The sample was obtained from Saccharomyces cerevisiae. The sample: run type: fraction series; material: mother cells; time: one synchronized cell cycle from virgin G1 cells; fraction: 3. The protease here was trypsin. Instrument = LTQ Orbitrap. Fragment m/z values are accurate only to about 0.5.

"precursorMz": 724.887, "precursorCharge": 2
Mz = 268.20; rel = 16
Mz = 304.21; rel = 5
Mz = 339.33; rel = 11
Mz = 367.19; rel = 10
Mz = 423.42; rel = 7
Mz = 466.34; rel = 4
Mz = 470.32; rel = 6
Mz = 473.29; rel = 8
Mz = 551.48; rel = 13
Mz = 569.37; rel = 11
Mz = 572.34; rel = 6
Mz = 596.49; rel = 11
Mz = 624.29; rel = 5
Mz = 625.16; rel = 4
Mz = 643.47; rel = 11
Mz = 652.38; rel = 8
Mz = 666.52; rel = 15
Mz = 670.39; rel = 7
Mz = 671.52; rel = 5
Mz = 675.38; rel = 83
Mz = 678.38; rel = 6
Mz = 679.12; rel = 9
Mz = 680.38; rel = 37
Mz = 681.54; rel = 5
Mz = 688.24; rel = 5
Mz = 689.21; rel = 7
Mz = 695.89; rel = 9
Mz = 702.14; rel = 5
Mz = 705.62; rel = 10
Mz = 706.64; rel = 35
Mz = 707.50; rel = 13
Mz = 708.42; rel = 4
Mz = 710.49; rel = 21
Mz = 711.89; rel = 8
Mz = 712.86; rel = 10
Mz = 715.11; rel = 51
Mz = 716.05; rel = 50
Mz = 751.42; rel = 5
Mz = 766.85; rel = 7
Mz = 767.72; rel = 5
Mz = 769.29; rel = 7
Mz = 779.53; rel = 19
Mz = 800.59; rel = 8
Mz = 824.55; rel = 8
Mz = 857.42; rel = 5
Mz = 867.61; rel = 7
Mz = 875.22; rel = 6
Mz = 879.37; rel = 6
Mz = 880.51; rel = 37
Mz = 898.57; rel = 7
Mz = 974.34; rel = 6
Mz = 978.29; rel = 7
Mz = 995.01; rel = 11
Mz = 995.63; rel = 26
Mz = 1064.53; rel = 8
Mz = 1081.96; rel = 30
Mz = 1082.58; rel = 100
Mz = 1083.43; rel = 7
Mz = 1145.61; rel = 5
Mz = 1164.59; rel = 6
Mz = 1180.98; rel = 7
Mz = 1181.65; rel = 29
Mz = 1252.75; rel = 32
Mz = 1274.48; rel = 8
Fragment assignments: 423.42: y3+ +LER[+6.0201] | 551.48: y4+ +Q | 680.38: y5+ +E | 779.53: y6+ +V | 880.51: y7+ +T | 995.63: y8+ +D | 1082.58: y9+ +S | 1181.65: y10+ +V | 1252.75: y11+ +A | 675.38: y12++ +P | 268.20: b3+ +VPA | 367.19: b4+ +V | 569.37: b6+ +SD | 670.39: b7+ +T | 898.57: b9+ +VE | 1064.53: y9-H2O+ | 1164.59: y10-NH3+ | 666.52: y12-H2O++ | 652.38: b7-H2O+ | 751.42: b8-H2O+ | 339.33: a4+ | 681.54: y5+ M+1 | 1083.43: y9+ M+1
Plausible peptides: {"VPAVSDTVEQLER[+6.0201]": "99%"}
Monoisotopic mass: 1447.7614 Da | Matched intensity: 53% | Bond coverage: 10 of 12 | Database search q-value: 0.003 | Protein: Protein RCR1 (RCR1, P38212) | Taxon: Saccharomyces cerevisiae | Order taken from the database: L11-R13